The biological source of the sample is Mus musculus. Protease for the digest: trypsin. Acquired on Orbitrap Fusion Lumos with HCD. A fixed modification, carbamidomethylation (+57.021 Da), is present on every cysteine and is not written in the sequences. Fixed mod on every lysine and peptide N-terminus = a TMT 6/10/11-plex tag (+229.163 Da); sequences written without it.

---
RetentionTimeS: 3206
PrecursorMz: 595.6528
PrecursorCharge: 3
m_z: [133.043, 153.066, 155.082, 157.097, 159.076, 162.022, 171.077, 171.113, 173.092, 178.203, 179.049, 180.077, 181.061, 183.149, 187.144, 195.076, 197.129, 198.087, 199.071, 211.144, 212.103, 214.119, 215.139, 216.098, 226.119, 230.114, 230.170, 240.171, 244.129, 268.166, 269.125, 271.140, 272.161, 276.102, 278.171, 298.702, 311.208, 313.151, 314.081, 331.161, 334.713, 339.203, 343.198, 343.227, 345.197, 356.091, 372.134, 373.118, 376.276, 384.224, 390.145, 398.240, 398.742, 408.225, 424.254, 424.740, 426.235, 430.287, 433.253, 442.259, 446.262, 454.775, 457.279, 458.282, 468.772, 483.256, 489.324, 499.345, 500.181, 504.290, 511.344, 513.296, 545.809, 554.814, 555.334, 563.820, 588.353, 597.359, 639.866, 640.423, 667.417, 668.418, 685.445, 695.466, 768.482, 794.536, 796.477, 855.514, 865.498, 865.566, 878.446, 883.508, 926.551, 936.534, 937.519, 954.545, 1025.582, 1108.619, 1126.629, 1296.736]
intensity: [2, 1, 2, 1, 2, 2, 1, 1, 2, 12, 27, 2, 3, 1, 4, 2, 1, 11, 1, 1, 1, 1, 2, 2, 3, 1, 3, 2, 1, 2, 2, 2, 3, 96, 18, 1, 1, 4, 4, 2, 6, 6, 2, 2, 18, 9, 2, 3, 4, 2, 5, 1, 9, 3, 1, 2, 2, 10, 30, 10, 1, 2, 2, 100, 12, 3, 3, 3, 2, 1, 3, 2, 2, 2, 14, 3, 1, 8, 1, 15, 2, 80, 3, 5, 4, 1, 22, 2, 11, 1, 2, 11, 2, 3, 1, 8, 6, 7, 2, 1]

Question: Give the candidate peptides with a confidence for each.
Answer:
1. DIPLQSAATLGVNPC | secure

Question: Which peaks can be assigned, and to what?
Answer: 133.043: imm(C(cam)); 155.082: int(AT-H2O); 157.097: int(GV); 159.076: int(SA); 171.113: int(LG); 173.092: int(AT); 179.049: y(1); 183.149: int(IP-CO); 187.144: int(TL-CO); 197.129: int(TL-H2O); 198.087: int(QS-H2O); 211.144: int(IP); 212.103: int(NP); 214.119: int(VN); 215.139: int(TL); 216.098: int(QS); 226.119: int(AAT-H2O); 230.114: int(SAA); 230.170: cleaved tag; 244.129: int(AAT); 271.140: int(GVN); 272.161: int(TLG); 276.102: y(2); 331.161: int(SAAT); 339.203: int(PLQ); 343.198: int(ATLG); 345.197: b(1); 372.134: y(3)-H2O; 373.118: y(3)-NH3; 384.224: int(LGVN); 390.145: y(3); 426.235: int(PLQS); 430.287: a(2); 458.282: b(2); 555.334: b(3); 640.423: a(4); 668.418: b(4); 768.482: a(5); 796.477: b(5); 855.514: a(6); 865.498: b(6)-H2O; 883.508: b(6); 926.551: a(7); 936.534: b(7)-H2O; 937.519: b(7)-NH3; 954.545: b(7); 1025.582: b(8); 1108.619: b(9)-H2O; 1126.629: b(9); 1296.736: b(11)

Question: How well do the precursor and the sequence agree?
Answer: From the calculated m/z, 595.6520, an error of +1.4 ppm follows.

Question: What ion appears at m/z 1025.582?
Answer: Identity of m/z 1025.582: b(8) - the first 8 residues (DIPLQSAA), charge 1+.